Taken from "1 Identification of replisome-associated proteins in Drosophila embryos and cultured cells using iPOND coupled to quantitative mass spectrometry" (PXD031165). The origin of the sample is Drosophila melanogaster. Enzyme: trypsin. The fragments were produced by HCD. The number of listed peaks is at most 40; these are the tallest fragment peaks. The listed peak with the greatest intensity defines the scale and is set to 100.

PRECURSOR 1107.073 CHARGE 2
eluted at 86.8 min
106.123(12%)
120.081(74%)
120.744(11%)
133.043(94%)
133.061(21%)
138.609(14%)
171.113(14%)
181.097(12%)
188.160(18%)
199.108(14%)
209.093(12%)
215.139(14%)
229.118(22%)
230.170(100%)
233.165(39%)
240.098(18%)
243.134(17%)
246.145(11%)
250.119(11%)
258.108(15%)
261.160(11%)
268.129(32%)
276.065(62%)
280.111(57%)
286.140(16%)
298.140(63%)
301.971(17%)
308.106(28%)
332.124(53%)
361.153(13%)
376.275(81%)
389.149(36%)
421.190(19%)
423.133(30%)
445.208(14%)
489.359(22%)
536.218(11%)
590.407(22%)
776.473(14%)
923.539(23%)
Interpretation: IDC(cam)FLEQPTSVFGETLK(tmt) (secure)
Modifications: carbamidomethylation on C3 and a TMT 6/10/11-plex tag on K17
Formula: C97[13C]4H158N21[15N]O31S
Matched intensity: 52%
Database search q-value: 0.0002
From protein: Nucleolar protein 56 (Nop56, Q8IGT5)
Location: 383-399
Taxon: Drosophila melanogaster
Neutral mass: 2212.131 Da
Marked peaks: y1 +K(tmt) at 376.28, y2 +L at 489.36, y3 +T at 590.41, y5 +GE at 776.47, y6 +F at 923.54, b2 +ID at 229.12, b3 +C(cam) at 389.15, b4 +F at 536.22, a3 at 361.15, internal-PTS-18 at 268.13, internal-PTS at 286.14, internal-C(cam)FL at 421.19, internal-DC(cam)F at 423.13, imm. F at 120.08, imm. C(cam) at 133.04, whole tag at 230.17